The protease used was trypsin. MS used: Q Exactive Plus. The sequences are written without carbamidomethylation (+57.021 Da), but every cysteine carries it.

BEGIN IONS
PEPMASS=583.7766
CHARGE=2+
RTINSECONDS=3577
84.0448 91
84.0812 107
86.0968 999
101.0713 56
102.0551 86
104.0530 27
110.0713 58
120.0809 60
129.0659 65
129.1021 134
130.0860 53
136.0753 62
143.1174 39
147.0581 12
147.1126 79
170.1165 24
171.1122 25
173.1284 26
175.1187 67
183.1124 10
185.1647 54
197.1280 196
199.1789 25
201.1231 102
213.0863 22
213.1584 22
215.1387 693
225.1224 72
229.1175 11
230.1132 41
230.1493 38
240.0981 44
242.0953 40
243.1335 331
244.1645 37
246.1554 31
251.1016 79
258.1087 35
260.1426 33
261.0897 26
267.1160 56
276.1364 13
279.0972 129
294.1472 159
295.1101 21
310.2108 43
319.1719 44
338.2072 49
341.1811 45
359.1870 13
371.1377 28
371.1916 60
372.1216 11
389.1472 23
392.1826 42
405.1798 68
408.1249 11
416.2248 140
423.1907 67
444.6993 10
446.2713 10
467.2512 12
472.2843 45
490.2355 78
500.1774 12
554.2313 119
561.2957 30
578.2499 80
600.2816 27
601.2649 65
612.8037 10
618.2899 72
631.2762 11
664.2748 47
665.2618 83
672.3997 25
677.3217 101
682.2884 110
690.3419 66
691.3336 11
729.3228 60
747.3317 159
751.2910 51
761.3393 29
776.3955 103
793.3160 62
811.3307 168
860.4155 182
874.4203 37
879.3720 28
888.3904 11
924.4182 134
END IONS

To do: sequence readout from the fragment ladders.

The neutral mass is 1165.539 Da for the 2+ precursor at m/z 583.7766.

From a start of water plus a proton (19.018), the y ions read from the C-terminal end:
y1 147.1126: +128.0948 = K
y2 294.1472: +147.0346 = M(+15.99)
y3 423.1907: +129.0435 = E
y4 554.2313: +131.0406 = M
y5 682.2884: +128.0571 = Q
y6 811.3307: +129.0423 = E
y7 924.4182: +113.0875 = L/I
Gap between the last y ion and the whole peptide (MH+): 242.13 = a gap that may be E + L/I, or K + N (this step gives no order)

That gives [242.13 Da]LEQMEM(ox)K; these steps do not settle the rest. L = Leu or Ile.

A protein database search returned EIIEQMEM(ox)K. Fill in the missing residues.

242.13 Da is EI, whose residues add up to 242.127.
The whole peptide comes to 1165.536 Da, against 1165.539 measured.

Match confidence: 0.99
Ion assignments: 84.0448: imm E-H2O | 84.0812: imm K-NH3 | 86.0968: imm L/I | 101.0713: imm Q | 102.0551: a1 | 104.0530: imm M | 129.1021: y1-H2O | 130.0860: y1-NH3 | 147.1126: y1 | 215.1387: a2 | 225.1224: b2-H2O | 230.1132: internal EQ-CO | 230.1493: y2-CH4SO | 240.0981: internal EQ-H2O | 243.1335: b2 | 258.1087: internal EQ | 261.0897: internal ME | 276.1364: y2-H2O | 294.1472: y2 | 338.2072: b3-H2O | 371.1377: internal EQM-H2O | 371.1916: internal IEQ | 389.1472: internal EQM | 405.1798: y3-H2O | 408.1249: internal MEM(ox) | 423.1907: y3 | 467.2512: b4-H2O | 490.2355: y4-CH4SO | 554.2313: y4 | 618.2899: y5-CH4SO | 664.2748: y5-H2O | 665.2618: y5-NH3 | 682.2884: y5 | 747.3317: y6-CH4SO | 793.3160: y6-H2O | 811.3307: y6 | 860.4155: y7-CH4SO | 924.4182: y7